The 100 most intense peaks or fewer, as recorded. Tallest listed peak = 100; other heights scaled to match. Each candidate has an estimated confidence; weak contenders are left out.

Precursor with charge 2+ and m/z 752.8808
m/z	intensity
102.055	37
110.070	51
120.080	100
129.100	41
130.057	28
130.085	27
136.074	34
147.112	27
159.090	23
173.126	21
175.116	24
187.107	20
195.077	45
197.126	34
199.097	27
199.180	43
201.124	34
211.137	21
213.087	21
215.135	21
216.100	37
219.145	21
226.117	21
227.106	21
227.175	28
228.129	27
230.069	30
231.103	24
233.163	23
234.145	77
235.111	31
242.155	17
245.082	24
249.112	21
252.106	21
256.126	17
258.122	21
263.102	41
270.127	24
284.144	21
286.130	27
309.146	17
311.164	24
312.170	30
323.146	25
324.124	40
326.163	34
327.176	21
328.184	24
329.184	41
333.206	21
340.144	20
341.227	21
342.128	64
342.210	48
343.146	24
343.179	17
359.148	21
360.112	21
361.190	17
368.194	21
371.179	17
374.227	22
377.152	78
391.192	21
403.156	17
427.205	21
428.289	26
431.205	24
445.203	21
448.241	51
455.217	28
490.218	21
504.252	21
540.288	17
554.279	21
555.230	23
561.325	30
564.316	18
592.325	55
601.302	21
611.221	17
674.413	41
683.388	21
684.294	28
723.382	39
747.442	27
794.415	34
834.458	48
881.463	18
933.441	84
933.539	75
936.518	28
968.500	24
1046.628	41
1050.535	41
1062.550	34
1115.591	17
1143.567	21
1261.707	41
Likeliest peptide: (-17.03)-QTELNDFLLDVSK
Match probability: 99%
Runners-up: none in contention
PTMs: cyclisation to pyroglutamate on the N-terminus
Elemental formula: C67H105N15O24
Theoretical neutral mass: 1503.7457 Da
Intensity explained: 23%
Backbone bonds with an ion: 10 of 12
Source protein: Phosphodiesterase (PDE10A, A0A5F9CBU0)
Residues: 256-268
Species: Oryctolagus cuniculus
Measured neutral mass: 1503.747 Da
Fragment assignments:
- 120.080: Imm-F
- 234.145: y2
- 342.128: b3
- 448.241: y4
- 195.077: b2-H2O
- 674.413: y6
- 1050.535: y9
- 324.124: b3-H2O
- 102.055: Imm-E
- 561.325: y5
- 684.294: b6
- 936.518: y8
- 455.217: b4
- 130.085: y1-NH3
- 147.112: y1
- 431.205: y4-NH3
- 213.087: b2

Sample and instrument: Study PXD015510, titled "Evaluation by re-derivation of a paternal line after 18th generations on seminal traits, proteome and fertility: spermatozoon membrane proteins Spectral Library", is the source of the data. Source species: Oryctolagus cuniculus cuniculus. The sample: strain: paternal line R; material: spermatozoa. Digestion: trypsin. Acquisition was done on TripleTOF 5600.